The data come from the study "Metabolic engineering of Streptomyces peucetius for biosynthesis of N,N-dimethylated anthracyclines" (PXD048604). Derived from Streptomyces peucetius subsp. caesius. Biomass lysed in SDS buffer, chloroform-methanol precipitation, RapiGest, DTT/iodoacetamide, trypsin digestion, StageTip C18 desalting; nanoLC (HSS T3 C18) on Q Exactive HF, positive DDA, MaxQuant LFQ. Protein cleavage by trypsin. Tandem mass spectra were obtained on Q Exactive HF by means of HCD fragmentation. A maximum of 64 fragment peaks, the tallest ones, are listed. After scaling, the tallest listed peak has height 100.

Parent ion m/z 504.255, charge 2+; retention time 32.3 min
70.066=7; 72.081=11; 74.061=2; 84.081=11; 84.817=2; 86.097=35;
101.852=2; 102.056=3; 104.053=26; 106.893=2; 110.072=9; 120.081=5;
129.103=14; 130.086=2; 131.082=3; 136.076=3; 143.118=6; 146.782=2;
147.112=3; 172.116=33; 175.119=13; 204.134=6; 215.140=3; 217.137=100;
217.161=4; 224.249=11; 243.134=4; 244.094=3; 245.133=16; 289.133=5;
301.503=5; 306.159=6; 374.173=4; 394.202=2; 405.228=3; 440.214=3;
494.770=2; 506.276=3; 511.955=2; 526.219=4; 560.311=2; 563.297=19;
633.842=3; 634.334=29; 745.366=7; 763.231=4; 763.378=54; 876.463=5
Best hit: MIEAGTVMR, confident
Modified residues: none
Calculated mass: 1006.4940 Da
Cleavages seen: 8 of 8
Species: Streptomyces peucetius
Precursor neutral mass: 1006.495 Da
Order not fixed by the main ion series: none
Fragment assignments:
ion	m/z
immonium V	72.08
immonium T	74.06
immonium L/I	86.10
immonium E	102.06
immonium M	104.05
y1	175.12
int. IE-CO	215.14
a2	217.14
int. IE	243.13
b2	245.13
y2-NH3	289.13
y2	306.16
b3	374.17
y3	405.23
y4	506.28
y5	563.30
y6	634.33
y7-H2O	745.37
y7	763.38
y8	876.46